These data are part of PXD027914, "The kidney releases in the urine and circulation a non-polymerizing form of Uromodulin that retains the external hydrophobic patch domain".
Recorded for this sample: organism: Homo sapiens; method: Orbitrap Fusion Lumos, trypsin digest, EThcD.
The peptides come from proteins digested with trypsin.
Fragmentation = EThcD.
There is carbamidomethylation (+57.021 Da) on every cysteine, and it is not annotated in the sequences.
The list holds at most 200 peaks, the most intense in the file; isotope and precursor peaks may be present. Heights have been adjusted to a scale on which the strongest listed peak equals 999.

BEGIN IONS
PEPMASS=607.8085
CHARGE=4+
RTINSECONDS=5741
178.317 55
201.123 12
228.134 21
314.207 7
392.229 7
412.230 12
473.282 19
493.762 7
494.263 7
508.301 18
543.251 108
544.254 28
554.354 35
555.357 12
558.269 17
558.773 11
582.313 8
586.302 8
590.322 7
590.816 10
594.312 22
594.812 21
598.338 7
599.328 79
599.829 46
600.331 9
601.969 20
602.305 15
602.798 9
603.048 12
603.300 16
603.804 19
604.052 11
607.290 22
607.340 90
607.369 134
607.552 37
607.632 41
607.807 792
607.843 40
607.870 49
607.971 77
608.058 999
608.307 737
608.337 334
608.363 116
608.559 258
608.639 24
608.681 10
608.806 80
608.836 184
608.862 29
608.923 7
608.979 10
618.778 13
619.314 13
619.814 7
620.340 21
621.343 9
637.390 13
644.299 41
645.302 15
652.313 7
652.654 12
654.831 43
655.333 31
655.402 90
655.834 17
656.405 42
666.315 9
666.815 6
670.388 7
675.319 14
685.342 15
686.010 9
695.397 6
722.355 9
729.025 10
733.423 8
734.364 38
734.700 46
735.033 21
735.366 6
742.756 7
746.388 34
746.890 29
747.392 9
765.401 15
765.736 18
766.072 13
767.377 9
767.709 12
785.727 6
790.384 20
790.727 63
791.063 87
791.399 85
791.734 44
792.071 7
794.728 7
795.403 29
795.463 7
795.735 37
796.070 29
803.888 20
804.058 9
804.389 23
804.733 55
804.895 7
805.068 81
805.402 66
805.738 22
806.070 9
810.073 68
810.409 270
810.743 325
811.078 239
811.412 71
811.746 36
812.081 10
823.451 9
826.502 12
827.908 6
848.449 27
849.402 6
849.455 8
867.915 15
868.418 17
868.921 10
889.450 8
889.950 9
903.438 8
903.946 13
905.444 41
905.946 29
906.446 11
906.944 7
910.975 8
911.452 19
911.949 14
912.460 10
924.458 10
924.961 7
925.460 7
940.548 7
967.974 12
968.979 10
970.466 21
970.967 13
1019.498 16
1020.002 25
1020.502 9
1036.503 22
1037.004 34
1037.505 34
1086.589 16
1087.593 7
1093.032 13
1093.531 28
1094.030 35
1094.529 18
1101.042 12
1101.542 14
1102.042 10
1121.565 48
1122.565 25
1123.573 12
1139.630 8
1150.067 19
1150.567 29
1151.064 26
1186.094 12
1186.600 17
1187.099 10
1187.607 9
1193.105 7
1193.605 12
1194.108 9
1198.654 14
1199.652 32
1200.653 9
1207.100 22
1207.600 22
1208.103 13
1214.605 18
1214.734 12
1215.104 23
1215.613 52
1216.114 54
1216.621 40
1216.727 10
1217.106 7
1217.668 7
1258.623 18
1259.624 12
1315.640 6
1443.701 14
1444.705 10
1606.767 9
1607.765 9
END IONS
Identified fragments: y10^2 at 594.312; y16^3 at 652.313; y17^3 at 685.342; y18^2 at 1101.042; y18^3 at 734.364; z5 at 582.313; z6 at 695.397; z7 at 823.451; z7^2 at 412.230; z8^2 at 493.762; z10^2 at 586.302; z11^2 at 654.831; z15^2 at 905.444; z17^2 at 1019.498; z18^2 at 1093.032; z18^3 at 729.025; b2 at 228.134; c3 at 392.229; c5 at 620.340; c6 at 733.423; c7 at 848.449; c9 at 1121.565; c10 at 1258.623; c11 at 1315.640; c12 at 1443.701; c12^2 at 722.355; c13 at 1606.767; c14^2 at 867.915; c15^2 at 924.458; c16^2 at 967.974; c17^2 at 1036.503; c18^2 at 1093.531; c19^2 at 1150.067; parent-H2O^4 at 603.300; parent^4 at 607.807; parent^3 at 810.073; parent^2 at 1214.605; z8^2 M+1 at 494.263; y10^2 M+1 at 594.812; c5 M+1 at 621.343; z11^2 M+1 at 655.333; z11^2 M+2 at 655.834; y18^3 M+1 at 734.700; y18^3 M+2 at 735.033; y18^3 M+3 at 735.366; c7 M+1 at 849.455; c14^2 M+1 at 868.418; c14^2 M+2 at 868.921; z15^2 M+1 at 905.946; z15^2 M+2 at 906.446; z15^2 M+3 at 906.944; c15^2 M+1 at 924.961; c15^2 M+2 at 925.460; z17^2 M+1 at 1020.002; z17^2 M+2 at 1020.502; c17^2 M+1 at 1037.004; c17^2 M+2 at 1037.505; c18^2 M+1 at 1094.030; c18^2 M+2 at 1094.529; y18^2 M+1 at 1101.542; y18^2 M+2 at 1102.042; c9 M+1 at 1122.565; c9 M+2 at 1123.573; c19^2 M+1 at 1150.567; c19^2 M+2 at 1151.064; parent^2 M+1 at 1215.104; parent^2 M+2 at 1215.613; parent^2 M+3 at 1216.114; c10 M+1 at 1259.624; c12 M+1 at 1444.705; c13 M+1 at 1607.765
Top hit: LNFVELDCLHGQYQLSHNLK
Match probability: 99%
Mods: only the fixed ones | Elemental formula: C108H166N30O32S | Mass error: +1.8 ppm | Cleavages seen: 17 of 19 | Precursor neutral mass: 2427.205 Da | Residues whose order the peaks leave open: L1-N2, C8-L9